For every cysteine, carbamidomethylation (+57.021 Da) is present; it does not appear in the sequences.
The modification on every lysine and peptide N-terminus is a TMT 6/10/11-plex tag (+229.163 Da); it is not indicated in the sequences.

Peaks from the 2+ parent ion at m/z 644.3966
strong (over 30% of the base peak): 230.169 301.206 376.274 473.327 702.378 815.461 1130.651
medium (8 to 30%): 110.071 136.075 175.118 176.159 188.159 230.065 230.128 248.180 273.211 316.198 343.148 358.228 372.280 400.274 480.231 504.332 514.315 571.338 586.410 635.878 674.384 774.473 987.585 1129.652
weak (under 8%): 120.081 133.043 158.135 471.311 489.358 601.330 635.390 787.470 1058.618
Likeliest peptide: AVNGMLPK
Assignment confidence: confident
PTMs: only the fixed ones; Explained intensity: 64%; From protein: 39S ribosomal protein L13, mitochondrial (NEMVEDRAFT_v1g194229, A7SWD2); Location: 107-114; Protein's organism: Nematostella vectensis; Residues whose order the peaks leave open: none
Identified fragments:
cleaved tag 230.169
a1 273.211
b1 301.206
a2 372.280
y1 376.274
b2 400.274
y2 473.327
b3 514.315
b4 571.338
y3 586.410
p-H2O^2 635.390
p-NH3^2 635.878
a5 674.384
b5 702.378
y5 774.473
a6 787.470
b6 815.461
y7 987.585

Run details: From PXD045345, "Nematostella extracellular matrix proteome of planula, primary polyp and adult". The sample comes from Nematostella vectensis. Recorded for this sample: material: decellularized mesoglea (extracellular matrix). The digesting enzyme was trypsin. Data acquired on Q Exactive.